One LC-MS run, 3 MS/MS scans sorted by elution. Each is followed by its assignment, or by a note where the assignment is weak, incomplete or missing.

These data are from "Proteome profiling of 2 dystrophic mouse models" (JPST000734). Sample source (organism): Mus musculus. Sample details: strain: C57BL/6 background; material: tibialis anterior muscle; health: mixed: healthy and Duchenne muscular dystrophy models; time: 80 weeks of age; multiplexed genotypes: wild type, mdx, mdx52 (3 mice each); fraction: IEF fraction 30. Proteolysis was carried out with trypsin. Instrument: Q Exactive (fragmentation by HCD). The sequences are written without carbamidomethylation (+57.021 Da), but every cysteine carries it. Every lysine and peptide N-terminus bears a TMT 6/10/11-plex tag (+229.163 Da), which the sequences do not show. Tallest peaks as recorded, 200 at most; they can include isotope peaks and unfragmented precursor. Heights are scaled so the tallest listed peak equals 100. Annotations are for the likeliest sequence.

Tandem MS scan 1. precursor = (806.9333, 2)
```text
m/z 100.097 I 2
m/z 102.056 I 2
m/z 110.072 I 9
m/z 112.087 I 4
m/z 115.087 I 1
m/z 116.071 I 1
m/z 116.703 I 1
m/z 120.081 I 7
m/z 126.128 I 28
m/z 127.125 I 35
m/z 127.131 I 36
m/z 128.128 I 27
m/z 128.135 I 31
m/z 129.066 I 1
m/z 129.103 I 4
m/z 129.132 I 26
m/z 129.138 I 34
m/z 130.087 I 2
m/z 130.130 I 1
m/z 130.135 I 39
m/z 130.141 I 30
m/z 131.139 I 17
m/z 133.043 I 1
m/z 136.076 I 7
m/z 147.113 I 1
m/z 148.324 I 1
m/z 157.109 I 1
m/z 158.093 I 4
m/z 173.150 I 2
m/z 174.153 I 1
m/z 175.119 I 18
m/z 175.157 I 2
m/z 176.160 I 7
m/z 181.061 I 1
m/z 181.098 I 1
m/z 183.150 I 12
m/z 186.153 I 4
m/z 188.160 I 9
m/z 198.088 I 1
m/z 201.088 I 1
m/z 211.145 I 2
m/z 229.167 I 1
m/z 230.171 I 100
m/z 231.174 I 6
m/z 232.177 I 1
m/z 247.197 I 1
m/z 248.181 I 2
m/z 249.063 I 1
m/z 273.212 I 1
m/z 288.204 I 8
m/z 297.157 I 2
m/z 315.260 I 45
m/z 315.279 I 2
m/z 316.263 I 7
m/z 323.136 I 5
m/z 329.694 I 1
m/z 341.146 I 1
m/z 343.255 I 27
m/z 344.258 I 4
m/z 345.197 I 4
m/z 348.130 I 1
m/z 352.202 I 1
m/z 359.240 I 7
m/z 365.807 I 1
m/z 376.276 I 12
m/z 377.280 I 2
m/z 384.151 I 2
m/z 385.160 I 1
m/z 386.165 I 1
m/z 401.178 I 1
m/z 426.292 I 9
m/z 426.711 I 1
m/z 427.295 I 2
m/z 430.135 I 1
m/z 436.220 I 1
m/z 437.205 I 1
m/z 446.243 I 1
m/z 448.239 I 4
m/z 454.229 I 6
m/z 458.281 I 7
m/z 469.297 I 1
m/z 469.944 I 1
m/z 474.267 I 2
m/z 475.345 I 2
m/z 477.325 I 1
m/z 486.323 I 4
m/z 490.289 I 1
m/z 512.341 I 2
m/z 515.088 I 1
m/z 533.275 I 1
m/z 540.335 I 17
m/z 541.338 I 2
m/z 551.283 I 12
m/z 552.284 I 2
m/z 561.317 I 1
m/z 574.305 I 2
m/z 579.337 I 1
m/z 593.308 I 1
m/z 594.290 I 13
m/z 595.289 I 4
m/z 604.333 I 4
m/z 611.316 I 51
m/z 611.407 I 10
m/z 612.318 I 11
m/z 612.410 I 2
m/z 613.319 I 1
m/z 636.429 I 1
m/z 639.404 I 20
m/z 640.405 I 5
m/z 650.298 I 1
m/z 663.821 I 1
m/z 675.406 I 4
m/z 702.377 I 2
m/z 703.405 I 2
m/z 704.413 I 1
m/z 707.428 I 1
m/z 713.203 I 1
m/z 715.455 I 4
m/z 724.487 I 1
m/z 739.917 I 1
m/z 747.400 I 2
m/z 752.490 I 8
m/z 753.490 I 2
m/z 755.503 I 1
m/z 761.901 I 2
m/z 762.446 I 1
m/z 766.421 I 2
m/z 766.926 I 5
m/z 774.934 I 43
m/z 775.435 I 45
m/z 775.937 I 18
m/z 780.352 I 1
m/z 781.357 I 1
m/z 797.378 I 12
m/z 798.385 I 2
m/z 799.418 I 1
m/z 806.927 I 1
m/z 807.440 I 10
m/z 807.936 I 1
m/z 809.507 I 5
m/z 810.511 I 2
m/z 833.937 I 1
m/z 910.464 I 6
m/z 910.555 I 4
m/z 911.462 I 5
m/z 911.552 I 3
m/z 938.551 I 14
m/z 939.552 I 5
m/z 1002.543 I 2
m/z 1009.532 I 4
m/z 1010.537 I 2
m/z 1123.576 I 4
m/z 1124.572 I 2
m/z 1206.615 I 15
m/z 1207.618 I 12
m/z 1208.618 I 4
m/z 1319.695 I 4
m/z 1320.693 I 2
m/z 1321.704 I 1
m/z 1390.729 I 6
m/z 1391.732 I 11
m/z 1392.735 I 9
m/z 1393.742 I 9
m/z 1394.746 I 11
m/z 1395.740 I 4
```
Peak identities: 175.119 -> y1; 401.178 -> y3; 611.316 -> y5; 797.378 -> y7; 910.464 -> y8; 1009.532 -> y9; 1123.576 -> y10; 343.255 -> b1; 490.289 -> b2; 604.333 -> b3; 703.405 -> b4; 1002.543 -> b7; 157.109 -> y1-H2O; 158.093 -> y1-NH3; 384.151 -> y3-NH3; 593.308 -> y5-H2O; 594.290 -> y5-NH3; 780.352 -> y7-NH3; 1206.615 -> y11-CH4SO; 426.292 -> b2-CH4SO; 540.335 -> b3-CH4SO; 639.404 -> b4-CH4SO; 752.490 -> b5-CH4SO; 809.507 -> b6-CH4SO; 938.551 -> b7-CH4SO; 315.260 -> a1; 675.406 -> a4; 774.934 -> precursor-CH4SO^2; 806.927 -> precursor^2; 437.205 -> int. EPID(-h2o); 102.056 -> imm. E; 112.087 -> imm. R-NH3; 230.171 -> cleaved tag; 126.128 -> reporter ion; 127.125 -> reporter ion; 127.131 -> reporter ion; 128.128 -> reporter ion; 128.135 -> reporter ion; 129.132 -> reporter ion; 129.138 -> reporter ion; 130.130 -> reporter ion; 130.135 -> reporter ion; 130.141 -> reporter ion; 131.139 -> reporter ion; 231.174 -> cleaved tag 13C; 232.177 -> cleaved tag 13C2; 316.263 -> a1 13C; 344.258 -> b1 13C; 427.295 -> b2-CH4SO 13C; 541.338 -> b3-CH4SO 13C; 595.289 -> y5-NH3 13C; 612.318 -> y5 13C; 613.319 -> y5 13C2; 640.405 -> b4-CH4SO 13C; 704.413 -> b4 13C; 753.490 -> b5-CH4SO 13C; 775.435 -> precursor-CH4SO^2 13C; 775.937 -> precursor-CH4SO^2 13C2; 798.385 -> y7 13C; 810.511 -> b6-CH4SO 13C; 911.462 -> y8 13C; 939.552 -> b7-CH4SO 13C; 1010.537 -> y9 13C; 1124.572 -> y10 13C; 1207.618 -> y11-CH4SO 13C; 1208.618 -> y11-CH4SO 13C2
ID: IM(ox)NVIGEPID(-h2o)ER
Confidence: medium, 80%
Next best: IM(ox)NVIGEPIDE(-h2o)R [very low, 10%]

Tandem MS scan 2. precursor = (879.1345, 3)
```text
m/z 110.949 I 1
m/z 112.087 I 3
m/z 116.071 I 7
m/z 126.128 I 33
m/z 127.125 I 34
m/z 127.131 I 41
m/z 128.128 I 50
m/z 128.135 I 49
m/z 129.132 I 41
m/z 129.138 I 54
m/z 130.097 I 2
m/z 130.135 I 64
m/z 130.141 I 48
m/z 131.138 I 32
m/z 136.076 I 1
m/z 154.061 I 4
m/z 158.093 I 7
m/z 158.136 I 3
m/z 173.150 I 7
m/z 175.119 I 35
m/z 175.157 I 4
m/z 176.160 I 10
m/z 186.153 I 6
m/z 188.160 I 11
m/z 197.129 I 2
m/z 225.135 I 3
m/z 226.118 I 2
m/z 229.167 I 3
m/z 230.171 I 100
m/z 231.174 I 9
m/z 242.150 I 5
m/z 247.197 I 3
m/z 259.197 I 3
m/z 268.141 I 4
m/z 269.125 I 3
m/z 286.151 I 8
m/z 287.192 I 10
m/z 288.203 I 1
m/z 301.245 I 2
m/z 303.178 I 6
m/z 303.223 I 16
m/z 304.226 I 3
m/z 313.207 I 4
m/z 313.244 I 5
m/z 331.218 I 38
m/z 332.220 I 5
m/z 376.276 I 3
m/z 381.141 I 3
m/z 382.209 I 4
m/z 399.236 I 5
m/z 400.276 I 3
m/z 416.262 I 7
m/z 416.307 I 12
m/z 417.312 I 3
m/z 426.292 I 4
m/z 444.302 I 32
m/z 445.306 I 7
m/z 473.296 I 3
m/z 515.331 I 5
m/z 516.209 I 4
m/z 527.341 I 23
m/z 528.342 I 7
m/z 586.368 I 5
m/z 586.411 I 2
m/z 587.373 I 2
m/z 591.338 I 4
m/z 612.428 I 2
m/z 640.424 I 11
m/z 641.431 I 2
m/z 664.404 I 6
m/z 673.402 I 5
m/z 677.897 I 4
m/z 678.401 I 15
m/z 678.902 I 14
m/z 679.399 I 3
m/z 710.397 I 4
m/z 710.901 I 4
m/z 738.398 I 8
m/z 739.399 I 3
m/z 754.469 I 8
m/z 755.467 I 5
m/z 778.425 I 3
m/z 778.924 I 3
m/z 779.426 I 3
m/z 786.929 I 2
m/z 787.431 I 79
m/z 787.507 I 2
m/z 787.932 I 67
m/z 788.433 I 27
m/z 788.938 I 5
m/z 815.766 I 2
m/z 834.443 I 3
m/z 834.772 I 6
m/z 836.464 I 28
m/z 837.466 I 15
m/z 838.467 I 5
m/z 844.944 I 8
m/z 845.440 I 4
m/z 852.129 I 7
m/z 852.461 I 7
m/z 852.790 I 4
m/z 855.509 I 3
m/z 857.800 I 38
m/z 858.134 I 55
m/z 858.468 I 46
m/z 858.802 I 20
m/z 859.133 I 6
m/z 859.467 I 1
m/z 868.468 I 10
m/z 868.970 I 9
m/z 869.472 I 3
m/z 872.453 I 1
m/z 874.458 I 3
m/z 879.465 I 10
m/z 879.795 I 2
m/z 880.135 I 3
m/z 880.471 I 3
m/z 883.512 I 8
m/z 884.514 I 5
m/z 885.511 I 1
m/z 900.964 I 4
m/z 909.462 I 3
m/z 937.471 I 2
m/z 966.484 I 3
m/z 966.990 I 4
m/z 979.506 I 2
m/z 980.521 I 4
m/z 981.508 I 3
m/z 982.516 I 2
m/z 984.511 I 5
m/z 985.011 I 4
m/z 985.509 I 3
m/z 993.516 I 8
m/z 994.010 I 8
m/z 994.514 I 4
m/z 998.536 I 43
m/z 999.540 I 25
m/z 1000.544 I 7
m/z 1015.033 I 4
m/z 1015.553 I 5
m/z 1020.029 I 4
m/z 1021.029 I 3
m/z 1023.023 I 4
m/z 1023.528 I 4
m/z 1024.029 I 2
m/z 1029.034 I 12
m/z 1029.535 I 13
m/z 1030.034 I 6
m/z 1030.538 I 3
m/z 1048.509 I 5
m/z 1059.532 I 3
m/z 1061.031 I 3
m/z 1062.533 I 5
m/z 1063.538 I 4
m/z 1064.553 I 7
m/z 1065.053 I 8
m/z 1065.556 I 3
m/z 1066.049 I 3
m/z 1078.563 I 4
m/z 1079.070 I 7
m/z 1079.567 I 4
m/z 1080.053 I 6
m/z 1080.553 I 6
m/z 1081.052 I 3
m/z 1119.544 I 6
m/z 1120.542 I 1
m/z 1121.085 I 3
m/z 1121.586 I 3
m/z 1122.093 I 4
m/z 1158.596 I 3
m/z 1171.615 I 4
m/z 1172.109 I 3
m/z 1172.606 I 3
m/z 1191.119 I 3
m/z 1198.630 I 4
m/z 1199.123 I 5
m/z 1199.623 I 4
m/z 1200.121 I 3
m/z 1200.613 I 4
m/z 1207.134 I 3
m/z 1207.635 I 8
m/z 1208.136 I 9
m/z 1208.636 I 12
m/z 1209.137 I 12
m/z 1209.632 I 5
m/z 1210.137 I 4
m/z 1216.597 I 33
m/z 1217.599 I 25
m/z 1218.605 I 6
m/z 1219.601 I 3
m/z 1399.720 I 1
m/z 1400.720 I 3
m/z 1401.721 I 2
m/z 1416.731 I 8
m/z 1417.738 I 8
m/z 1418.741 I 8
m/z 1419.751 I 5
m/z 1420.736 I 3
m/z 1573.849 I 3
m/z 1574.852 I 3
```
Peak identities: 175.119 -> y1; 303.178 -> y2; 416.262 -> y3; 515.331 -> y4; 586.368 -> y5; 673.402 -> y6; 836.464 -> y7; 1048.509 -> y9; 1119.544 -> y10; 1216.597 -> y11; 1573.849 -> y12; 787.431 -> y12^2; 844.944 -> y13^2; 909.462 -> y14^2; 966.484 -> y15^2; 1023.023 -> y16^2; 331.218 -> b1; 444.302 -> b2; 591.338 -> b3; 1062.533 -> b7; 710.397 -> b8^2; 1061.031 -> b15^2; 158.093 -> y1-NH3; 286.151 -> y2-NH3; 399.236 -> y3-NH3; 778.425 -> y12-H2O^2; 778.924 -> y12-NH3^2; 426.292 -> b2-H2O; 527.341 -> b3-CH4SO; 640.424 -> b4-CH4SO; 754.469 -> b5-CH4SO; 883.512 -> b6-CH4SO; 998.536 -> b7-CH4SO; 834.443 -> b11-NH3^2; 1158.596 -> b17-NH3^2; 303.223 -> a1; 416.307 -> a2; 857.800 -> precursor-CH4SO^3; 242.150 -> int. LQ; 381.141 -> int. PAD(-h2o)D; 473.296 -> int. DK; 112.087 -> imm. R-NH3; 136.076 -> imm. Y; 230.171 -> cleaved tag; 126.128 -> reporter ion; 127.125 -> reporter ion; 127.131 -> reporter ion; 128.128 -> reporter ion; 128.135 -> reporter ion; 129.132 -> reporter ion; 129.138 -> reporter ion; 130.135 -> reporter ion; 130.141 -> reporter ion; 131.138 -> reporter ion; 231.174 -> cleaved tag 13C; 304.226 -> a1 13C; 332.220 -> b1 13C; 417.312 -> a2 13C; 445.306 -> b2 13C; 528.342 -> b3-CH4SO 13C; 587.373 -> y5 13C; 641.431 -> b4-CH4SO 13C; 710.901 -> b8^2 13C; 755.467 -> b5-CH4SO 13C; 779.426 -> y12-NH3^2 13C; 787.932 -> y12^2 13C; 788.433 -> y12^2 13C2; 788.938 -> y12^2 13C3; 837.466 -> y7 13C; 838.467 -> y7 13C2; 845.440 -> y13^2 13C; 858.134 -> precursor-CH4SO^3 13C; 858.468 -> precursor-CH4SO^3 13C2; 858.802 -> precursor-CH4SO^3 13C3; 884.514 -> b6-CH4SO 13C; 885.511 -> b6-CH4SO 13C2; 966.990 -> y15^2 13C; 999.540 -> b7-CH4SO 13C; 1000.544 -> b7-CH4SO 13C2; 1023.528 -> y16^2 13C; 1024.029 -> y16^2 13C2; 1063.538 -> b7 13C; 1120.542 -> y10 13C; 1217.599 -> y11 13C; 1218.605 -> y11 13C2; 1219.601 -> y11 13C3; 1574.852 -> y12 13C
ID: TLM(ox)LNEDKPAD(-h2o)DYSAVLQR
Confidence: low, 45%
Next best: TLM(ox)LNEDKPADD(-h2o)YSAVLQR [low, 45%]

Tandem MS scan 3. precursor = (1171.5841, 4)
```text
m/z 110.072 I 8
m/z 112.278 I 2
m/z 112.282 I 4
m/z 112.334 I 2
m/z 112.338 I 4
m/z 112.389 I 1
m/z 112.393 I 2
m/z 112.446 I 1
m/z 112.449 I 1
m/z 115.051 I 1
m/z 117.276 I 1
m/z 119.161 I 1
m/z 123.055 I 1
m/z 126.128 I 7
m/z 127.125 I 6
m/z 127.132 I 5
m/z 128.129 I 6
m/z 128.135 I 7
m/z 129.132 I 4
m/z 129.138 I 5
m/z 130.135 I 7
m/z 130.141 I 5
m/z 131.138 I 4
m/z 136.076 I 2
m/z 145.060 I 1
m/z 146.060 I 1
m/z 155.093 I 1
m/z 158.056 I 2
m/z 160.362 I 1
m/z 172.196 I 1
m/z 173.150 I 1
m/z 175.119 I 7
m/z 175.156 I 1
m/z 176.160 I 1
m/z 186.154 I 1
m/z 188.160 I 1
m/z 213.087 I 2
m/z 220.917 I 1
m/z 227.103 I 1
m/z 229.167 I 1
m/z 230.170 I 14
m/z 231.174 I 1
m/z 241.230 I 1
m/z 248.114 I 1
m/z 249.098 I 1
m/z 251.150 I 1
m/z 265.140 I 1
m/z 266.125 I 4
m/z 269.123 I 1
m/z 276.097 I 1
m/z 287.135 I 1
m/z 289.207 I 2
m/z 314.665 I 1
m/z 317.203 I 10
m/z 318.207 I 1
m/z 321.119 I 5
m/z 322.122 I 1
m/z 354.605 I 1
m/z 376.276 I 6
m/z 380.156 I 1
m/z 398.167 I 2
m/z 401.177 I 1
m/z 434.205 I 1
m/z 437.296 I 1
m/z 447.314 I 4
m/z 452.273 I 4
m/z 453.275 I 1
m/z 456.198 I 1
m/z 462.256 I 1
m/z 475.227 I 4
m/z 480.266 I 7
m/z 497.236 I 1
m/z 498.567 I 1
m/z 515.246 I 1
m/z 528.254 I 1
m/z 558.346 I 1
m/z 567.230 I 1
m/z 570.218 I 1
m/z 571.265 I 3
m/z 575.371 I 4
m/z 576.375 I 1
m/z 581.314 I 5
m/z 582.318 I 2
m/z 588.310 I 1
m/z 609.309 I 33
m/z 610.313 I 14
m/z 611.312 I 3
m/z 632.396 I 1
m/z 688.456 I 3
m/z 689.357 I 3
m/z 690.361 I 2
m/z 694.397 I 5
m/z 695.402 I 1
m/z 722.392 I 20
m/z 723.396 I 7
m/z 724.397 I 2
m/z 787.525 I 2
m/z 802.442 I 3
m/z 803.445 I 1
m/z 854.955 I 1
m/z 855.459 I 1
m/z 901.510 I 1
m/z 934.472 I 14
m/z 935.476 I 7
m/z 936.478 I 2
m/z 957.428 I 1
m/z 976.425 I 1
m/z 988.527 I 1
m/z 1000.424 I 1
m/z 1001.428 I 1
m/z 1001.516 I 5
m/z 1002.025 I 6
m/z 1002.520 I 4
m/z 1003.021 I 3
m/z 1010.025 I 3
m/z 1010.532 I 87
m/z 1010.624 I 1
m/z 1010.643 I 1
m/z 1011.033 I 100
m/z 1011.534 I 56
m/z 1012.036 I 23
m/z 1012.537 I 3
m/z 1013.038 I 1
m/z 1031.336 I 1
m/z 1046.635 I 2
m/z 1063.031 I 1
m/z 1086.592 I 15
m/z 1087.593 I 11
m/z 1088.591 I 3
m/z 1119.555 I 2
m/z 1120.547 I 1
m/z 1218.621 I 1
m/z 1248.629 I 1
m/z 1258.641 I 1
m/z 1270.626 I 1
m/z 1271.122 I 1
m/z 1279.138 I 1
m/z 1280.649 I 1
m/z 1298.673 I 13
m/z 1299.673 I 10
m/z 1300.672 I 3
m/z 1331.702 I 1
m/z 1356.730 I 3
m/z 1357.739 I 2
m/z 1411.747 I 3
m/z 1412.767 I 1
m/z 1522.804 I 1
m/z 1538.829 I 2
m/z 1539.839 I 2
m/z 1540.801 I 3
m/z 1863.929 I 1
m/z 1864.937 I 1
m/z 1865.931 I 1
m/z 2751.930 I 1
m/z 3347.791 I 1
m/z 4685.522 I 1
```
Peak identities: 175.119 -> y1; 475.227 -> y4; 588.310 -> y5; 689.357 -> y6; 802.442 -> y7; 901.510 -> y8; 1086.592 -> y10; 1298.673 -> y12; 1411.747 -> y13; 1540.801 -> y14; 287.135 -> y2-NH3; 401.177 -> y3-NH3; 1280.649 -> y12-H2O; 136.076 -> imm. Y; 230.170 -> cleaved tag; 126.128 -> reporter ion; 127.125 -> reporter ion; 127.132 -> reporter ion; 128.129 -> reporter ion; 128.135 -> reporter ion; 129.132 -> reporter ion; 129.138 -> reporter ion; 130.135 -> reporter ion; 130.141 -> reporter ion; 131.138 -> reporter ion; 231.174 -> cleaved tag 13C; 690.361 -> y6 13C; 803.445 -> y7 13C; 1087.593 -> y10 13C; 1088.591 -> y10 13C2; 1299.673 -> y12 13C; 1300.672 -> y12 13C2
ID: CYVALDFEQEM(ox)ATAASSSSLEKSYELPDGQVITIGNER
Confidence: fairly high, 90%
Mass error: +6.4 ppm
Residues the ladder does not order: C1-Y24, P27-D28, G29-Q30, G35-E37